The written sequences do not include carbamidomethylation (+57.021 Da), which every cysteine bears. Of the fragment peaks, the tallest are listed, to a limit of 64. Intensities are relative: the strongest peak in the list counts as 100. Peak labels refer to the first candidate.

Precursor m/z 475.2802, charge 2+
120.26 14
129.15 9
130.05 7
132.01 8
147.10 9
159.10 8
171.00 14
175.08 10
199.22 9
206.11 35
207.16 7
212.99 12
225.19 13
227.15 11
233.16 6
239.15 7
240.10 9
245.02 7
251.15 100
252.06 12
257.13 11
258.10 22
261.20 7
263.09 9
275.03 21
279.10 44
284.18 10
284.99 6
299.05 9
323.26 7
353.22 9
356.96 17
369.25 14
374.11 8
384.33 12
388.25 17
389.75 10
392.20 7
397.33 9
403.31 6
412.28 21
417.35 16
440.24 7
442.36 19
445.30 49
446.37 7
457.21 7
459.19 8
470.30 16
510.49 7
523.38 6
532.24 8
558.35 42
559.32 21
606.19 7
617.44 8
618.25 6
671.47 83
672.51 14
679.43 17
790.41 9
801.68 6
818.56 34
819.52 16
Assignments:
147.10 y1
251.15 a2
257.13 y2-H2O
258.10 y2-NH3
261.20 b2-H2O
275.03 y2
279.10 b2
374.11 b3-H2O
388.25 y3
392.20 b3
445.30 y4
446.37 y4 M+1
558.35 y5
559.32 y5 M+1
671.47 y6
672.51 y6 M+1
818.56 y7
819.52 y7 M+1
Putative peptide: MFLLGLQK (confidence 99%)
Molecular formula: C45H76N10O10S
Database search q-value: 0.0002
Measured neutral mass: 948.546 Da

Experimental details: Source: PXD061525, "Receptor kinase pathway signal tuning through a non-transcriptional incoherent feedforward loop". Sample from Arabidopsis thaliana. The study asks how CLE45 peptide signalling through the receptor kinase BAM3 regulates its downstream effector MAKR5 in Arabidopsis vascular development. MAKR5-GFP was immunoprecipitated from wild-type or bam3-2 backgrounds after mock or CLE45 treatment in three experiments (roots, seedlings, VISUAL-assay cotyledons). Interactors and MAKR5 phosphorylation were analysed by LC-MS/MS. Experimental condition: treatment: CLE45 peptide; material: roots; dose: 20 nM; time: 3 h treatment; extract: anti-GFP immunoprecipitate, gel lane 15-250 kDa. For digestion, trypsin was used. Run on Orbitrap Fusion. Fragment tolerance: 0.5 m/z.